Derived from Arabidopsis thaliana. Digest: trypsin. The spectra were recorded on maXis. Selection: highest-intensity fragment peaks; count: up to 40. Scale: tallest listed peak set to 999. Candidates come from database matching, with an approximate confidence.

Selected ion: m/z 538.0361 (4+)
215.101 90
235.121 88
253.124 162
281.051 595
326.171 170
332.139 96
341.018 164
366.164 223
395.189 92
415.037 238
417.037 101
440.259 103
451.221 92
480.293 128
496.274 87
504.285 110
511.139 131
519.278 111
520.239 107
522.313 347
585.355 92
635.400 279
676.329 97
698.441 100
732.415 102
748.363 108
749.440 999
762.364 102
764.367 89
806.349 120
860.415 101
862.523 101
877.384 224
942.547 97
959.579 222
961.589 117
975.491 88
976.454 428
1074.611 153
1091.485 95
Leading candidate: VDPMHPDLAVDPLNILRPH
Assignment confidence: 0.90
Lower-ranked matches: none in contention
Modified residues: none | Formula: C96H153N27O27S | Theoretical neutral mass: 2148.1150 Da | Precursor error: +0.1 ppm | Explained intensity: 46% | From protein: Carbon catabolite repressor protein 4 homolog 2 (CCR4-2, Q9M2F8) | Residues: 477-495 | Protein's organism: Arabidopsis thaliana | Precursor neutral mass: 2148.115 Da | Peptide ends: one end was not made by the enzyme | Residues whose order the peaks leave open: V1-D2, P3-A9, L16-H19
Fragment annotation: 215.10 (b2), 326.17 (internal PDL), 480.29 (y8^2), 496.27 (internal PDLAV), 522.31 (y4), 635.40 (y5), 732.42 (y6-17), 749.44 (y6), 862.52 (y7), 942.55 (y8-17), 959.58 (y8), 976.45 (b9), 1074.61 (y9)